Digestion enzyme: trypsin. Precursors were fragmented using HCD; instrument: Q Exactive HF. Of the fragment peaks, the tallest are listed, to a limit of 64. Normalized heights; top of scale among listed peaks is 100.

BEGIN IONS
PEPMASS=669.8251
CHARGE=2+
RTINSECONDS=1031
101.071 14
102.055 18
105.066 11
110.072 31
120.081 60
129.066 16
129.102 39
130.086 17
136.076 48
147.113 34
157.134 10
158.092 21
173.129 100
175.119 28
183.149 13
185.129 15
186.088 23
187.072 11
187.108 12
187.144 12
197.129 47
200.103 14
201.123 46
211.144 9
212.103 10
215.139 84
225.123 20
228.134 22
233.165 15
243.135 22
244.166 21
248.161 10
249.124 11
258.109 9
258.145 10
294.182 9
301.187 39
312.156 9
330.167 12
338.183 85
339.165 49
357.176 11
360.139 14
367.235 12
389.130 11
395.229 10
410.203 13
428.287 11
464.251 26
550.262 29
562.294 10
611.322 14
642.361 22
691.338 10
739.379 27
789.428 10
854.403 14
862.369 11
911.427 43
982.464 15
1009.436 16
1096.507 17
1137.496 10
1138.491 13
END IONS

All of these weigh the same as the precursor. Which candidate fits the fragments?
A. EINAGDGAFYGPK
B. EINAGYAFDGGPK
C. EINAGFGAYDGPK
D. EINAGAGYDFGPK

Chosen: A (EINAGDGAFYGPK). Matched b and y ion counts: 12 for A, 10 for B, 9 for C and 9 for D.

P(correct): 90%
Assigned peaks: internal AG-CO 101.071; a1 102.055; F immonium 120.081; internal AG 129.066; y1-H2O 129.102; y1-NH3 130.086; Y immonium 136.076; y1 147.113; internal NA-CO 158.092; internal NA 186.088; a2 215.139; b2-H2O 225.123; internal IN 228.134; b2 243.135; y2 244.166; y3 301.187; b3-H2O 339.165; b3 357.176; b4-H2O 410.203; y4 464.251; y5 611.322; y7 739.379; y8 854.403; y9 911.427; y10 982.464; y11 1096.507